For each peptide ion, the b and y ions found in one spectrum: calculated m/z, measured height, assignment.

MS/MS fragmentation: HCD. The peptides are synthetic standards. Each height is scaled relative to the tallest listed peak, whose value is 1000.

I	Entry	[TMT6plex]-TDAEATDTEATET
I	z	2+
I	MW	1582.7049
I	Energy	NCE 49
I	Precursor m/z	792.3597
120.066[90] "y1"
249.108[10] "y2"
331.218[120] "b1"
446.245[770] "b2"
517.282[480] "b3"
646.325[1000] "b4"
717.362[390] "b5"
818.409[70] "b6"
933.436[240] "b7"
1034.484[10] "b8"
$$$$

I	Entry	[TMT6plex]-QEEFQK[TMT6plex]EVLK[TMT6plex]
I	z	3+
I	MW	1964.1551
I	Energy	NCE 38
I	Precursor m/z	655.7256
120.081[60] "immonium F"
358.229[680] "b1"
359.239[150] "y4^2"
376.276[1000] "y1"
487.271[390] "b2"
489.360[560] "y2"
537.868[170] "y5^2"
588.428[350] "y3"
601.897[80] "y6^2"
616.314[370] "b3"
624.853[190] "b6^2"
675.431[160] "y7^2"
689.374[330] "b7^2"
717.471[220] "y4"
738.909[190] "b8^2"
763.382[120] "b4"
795.451[110] "b9^2"
804.474[180] "y9^2"
891.441[110] "b5"
$$$$

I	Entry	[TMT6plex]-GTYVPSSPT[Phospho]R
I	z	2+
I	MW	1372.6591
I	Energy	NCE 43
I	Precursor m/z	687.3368
175.119[690] "y1"
287.192[180] "b1"
388.239[330] "b2"
551.303[1000] "b3"
650.371[830] "b4"
834.456[90] "b6"
921.488[60] "b7"
$$$$

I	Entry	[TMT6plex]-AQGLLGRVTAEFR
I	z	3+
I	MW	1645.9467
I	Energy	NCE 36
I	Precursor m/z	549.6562
175.119[230] "y1"
301.207[60] "b1"
322.187[800] "y2"
429.266[50] "b2"
439.746[10] "y7^2"
451.230[30] "y3"
463.293[140] "b7^2"
468.257[20] "y8^2"
486.287[240] "b3"
512.827[20] "b8^2"
522.267[70] "y4"
524.799[10] "y9^2"
563.351[70] "b9^2"
581.341[20] "y10^2"
598.869[130] "b10^2"
599.371[380] "b4"
609.851[50] "y11^2"
623.315[190] "y5"
663.391[1000] "b11^2"
673.881[70] "y12^2"
712.456[80] "b5"
722.383[170] "y6"
736.925[120] "b12^2"
769.477[40] "b6"
$$$$

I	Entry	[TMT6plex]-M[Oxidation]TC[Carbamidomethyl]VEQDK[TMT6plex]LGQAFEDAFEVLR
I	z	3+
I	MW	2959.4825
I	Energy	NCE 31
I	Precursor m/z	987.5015
175.119[250] "y1"
387.271[125] "y3"
733.873[125] "b8^2"
734.420[625] "y6"
790.415[250] "b9^2"
849.446[125] "y7"
882.955[125] "b11^2"
918.473[125] "b12^2"
926.512[1000] "y14^2"
1048.055[125] "y16^2"
1109.480[250] "b7"
1114.042[500] "b15^2"
1125.557[125] "y9"
1196.595[125] "y10"
1242.125[250] "y19^2"
1287.616[125] "b18^2"
1292.649[250] "y20^2"
1381.675[250] "y12"
$$$$

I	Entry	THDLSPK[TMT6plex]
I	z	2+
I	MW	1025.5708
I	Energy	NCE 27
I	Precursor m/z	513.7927
239.114[960] "b2"
354.141[460] "b3"
376.276[80] "y1"
463.269[310] "y6^2"
467.225[380] "b4"
473.328[1000] "y2"
554.257[450] "b5"
560.361[620] "y3"
673.445[350] "y4"
788.472[960] "y5"
$$$$

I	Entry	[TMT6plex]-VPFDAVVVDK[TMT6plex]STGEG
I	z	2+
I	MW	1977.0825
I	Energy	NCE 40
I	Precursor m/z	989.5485
329.239[1000] "b1"
426.291[40] "b2"
573.360[30] "b3"
688.387[290] "b4"
759.424[130] "b5"
807.441[350] "y6"
858.492[110] "b6"
922.468[140] "y7"
957.561[50] "b7"
1021.536[130] "y8"
1056.629[20] "b8"
1120.605[100] "y9"
1171.656[20] "b9"
1219.673[30] "y10"
1290.710[50] "y11"
1405.737[20] "y12"
1649.858[40] "y14"
$$$$

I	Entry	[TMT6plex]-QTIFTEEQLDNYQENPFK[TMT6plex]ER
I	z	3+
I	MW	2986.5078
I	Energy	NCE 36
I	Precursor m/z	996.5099
120.081[81] "immonium F"
175.119[516] "y1"
304.162[177] "y2"
331.213[48] "y3^2"
358.229[823] "b1"
453.274[387] "y5^2"
459.276[774] "b2"
510.295[484] "y6^2"
572.361[1000] "b3"
574.817[97] "y7^2"
638.846[129] "y8^2"
661.419[97] "y3"
719.429[903] "b4"
777.399[968] "y10^2"
808.488[97] "y4"
820.477[516] "b5"
834.913[113] "y11^2"
891.455[161] "y12^2"
905.541[742] "y5"
949.519[726] "b6"
955.484[177] "y13^2"
1019.584[484] "y6"
1020.005[129] "y14^2"
1078.562[709] "b7"
1084.526[81] "y15^2"
1135.050[129] "y16^2"
1148.626[436] "y7"
1206.620[468] "b8"
1208.585[306] "y17^2"
1265.127[65] "y18^2"
1276.685[419] "y8"
1315.650[145] "y19^2"
1319.704[145] "b9"
1407.205[177] "b19^2"
1434.731[387] "b10"
1439.748[177] "y9"
1548.774[97] "b11"
1553.791[145] "y10"
1668.818[177] "y11"
1781.902[48] "y12"
$$$$

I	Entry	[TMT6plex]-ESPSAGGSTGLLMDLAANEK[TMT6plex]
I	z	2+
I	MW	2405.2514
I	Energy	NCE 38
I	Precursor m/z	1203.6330
359.213[950] "b1"
376.276[910] "y1"
446.245[1000] "b2"
505.318[520] "y2"
619.361[680] "y3"
630.330[740] "b4"
690.398[560] "y4"
701.367[590] "b5"
758.388[490] "b6"
761.435[620] "y5"
874.520[1000] "y6"
902.442[330] "b8"
989.547[340] "y7"
1003.489[240] "b9"
1173.595[510] "b11"
1233.671[310] "y9"
1286.679[290] "b12"
1532.746[420] "b14"
$$$$

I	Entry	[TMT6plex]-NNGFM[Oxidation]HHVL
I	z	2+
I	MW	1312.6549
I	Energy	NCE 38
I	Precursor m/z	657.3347
231.170[103] "y2"
344.213[190] "b1"
368.229[535] "y3"
458.256[121] "b2"
473.724[414] "b6^2"
505.288[103] "y4"
515.278[241] "b3"
542.253[724] "b7^2"
591.787[207] "b8^2"
662.346[896] "b4"
809.381[965] "b5"
946.440[1000] "b6"
$$$$

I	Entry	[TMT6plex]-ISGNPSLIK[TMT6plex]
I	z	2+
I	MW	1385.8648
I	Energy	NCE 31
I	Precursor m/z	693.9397
343.254[780] "b1"
376.276[780] "y1"
430.286[290] "b2"
487.308[160] "b3"
489.360[370] "y2"
601.351[1000] "b4"
602.444[150] "y3"
689.476[110] "y4"
698.403[60] "b5"
785.435[130] "b6"
786.529[950] "y5"
898.520[390] "b7"
900.572[110] "y6"
957.593[250] "y7"
1011.604[430] "b8"
1044.625[860] "y8"
$$$$

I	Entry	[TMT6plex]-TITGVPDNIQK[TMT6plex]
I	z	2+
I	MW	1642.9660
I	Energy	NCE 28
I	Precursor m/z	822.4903
331.218[340] "b1"
376.276[310] "y1"
444.302[350] "b2"
472.274[40] "y6^2"
504.334[250] "y2"
545.350[250] "b3"
602.371[370] "b4"
617.418[70] "y3"
701.440[1000] "b5"
731.461[480] "y4"
846.488[30] "y5"
913.519[290] "b7"
943.541[1000] "y6"
1027.562[50] "b8"
1042.609[40] "y7"
1099.631[140] "y8"
1140.646[50] "b9"
1200.679[140] "y9"
1268.705[40] "b10"
1313.763[60] "y10"
$$$$

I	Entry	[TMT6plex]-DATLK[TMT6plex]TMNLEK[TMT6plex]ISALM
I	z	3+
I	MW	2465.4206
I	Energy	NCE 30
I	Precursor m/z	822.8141
150.058[71] "y1"
263.142[214] "y2"
345.197[643] "b1"
416.234[143] "b2"
494.316[571] "b5^2"
517.282[214] "b3"
544.839[571] "b6^2"
610.360[857] "b7^2"
630.366[214] "b4"
667.381[1000] "b8^2"
723.923[714] "b9^2"
788.444[1000] "b10^2"
891.553[429] "y6"
919.038[143] "y12^2"
967.073[214] "b11^2"
975.580[143] "y13^2"
987.624[71] "b5"
1020.596[286] "y7"
1023.615[143] "b12^2"
1026.104[286] "y14^2"
1061.623[500] "y15^2"
1102.650[214] "b14^2"
1133.680[214] "y8"
1247.723[286] "y9"
1378.764[71] "y10"
1479.811[143] "y11"
$$$$

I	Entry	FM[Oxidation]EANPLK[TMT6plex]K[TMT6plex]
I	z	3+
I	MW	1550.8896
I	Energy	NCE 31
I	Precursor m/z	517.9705
295.111[180] "b2"
367.270[70] "y2^2"
376.276[120] "y1"
423.812[40] "y3^2"
424.154[100] "b3"
472.339[1000] "y4^2"
495.191[50] "b4"
529.360[520] "y5^2"
564.879[460] "y6^2"
609.234[30] "b5"
629.400[980] "y7^2"
702.918[60] "y8^2"
733.534[10] "y2"
943.670[10] "y4"
$$$$